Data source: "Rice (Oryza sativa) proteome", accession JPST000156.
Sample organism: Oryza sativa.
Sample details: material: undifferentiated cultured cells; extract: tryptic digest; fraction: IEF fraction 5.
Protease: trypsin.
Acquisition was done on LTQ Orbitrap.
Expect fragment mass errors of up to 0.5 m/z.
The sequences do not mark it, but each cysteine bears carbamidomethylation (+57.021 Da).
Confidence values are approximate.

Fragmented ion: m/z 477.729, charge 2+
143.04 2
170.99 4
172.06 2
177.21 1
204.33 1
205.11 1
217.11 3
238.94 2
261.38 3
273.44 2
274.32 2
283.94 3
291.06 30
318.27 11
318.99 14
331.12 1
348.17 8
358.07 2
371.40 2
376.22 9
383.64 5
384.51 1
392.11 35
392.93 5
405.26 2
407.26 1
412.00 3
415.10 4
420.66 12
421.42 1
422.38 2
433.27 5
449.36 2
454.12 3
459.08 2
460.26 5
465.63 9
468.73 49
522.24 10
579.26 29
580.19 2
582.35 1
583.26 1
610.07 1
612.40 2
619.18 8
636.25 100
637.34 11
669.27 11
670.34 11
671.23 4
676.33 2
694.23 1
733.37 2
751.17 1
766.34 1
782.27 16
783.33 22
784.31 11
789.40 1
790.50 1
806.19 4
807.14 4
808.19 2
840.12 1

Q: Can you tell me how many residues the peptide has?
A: Number of residues: 12.

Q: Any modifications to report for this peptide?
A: Nope.

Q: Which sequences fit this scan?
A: GGGFGGGFGGGK
Estimated confidence: 99%
Not ruled out: none in contention

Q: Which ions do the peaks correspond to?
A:
  291.06 a4
  318.27 y4
  318.99 b4 or y8 2+
  348.17 a5
  376.22 b5
  392.11 y9 2+
  405.26 a6
  415.10 b6-H2O
  420.66 y10 2+
  433.27 b6
  449.36 y11 2+
  468.73 prec-H2O 2+
  522.24 y6
  579.26 y7
  580.19 y7 iso1
  619.18 b8-H2O or y8-NH3
  636.25 y8
  676.33 b9-H2O
  733.37 b10-H2O
  783.33 y9
  784.31 y9 iso1

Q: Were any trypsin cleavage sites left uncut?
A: None were missed.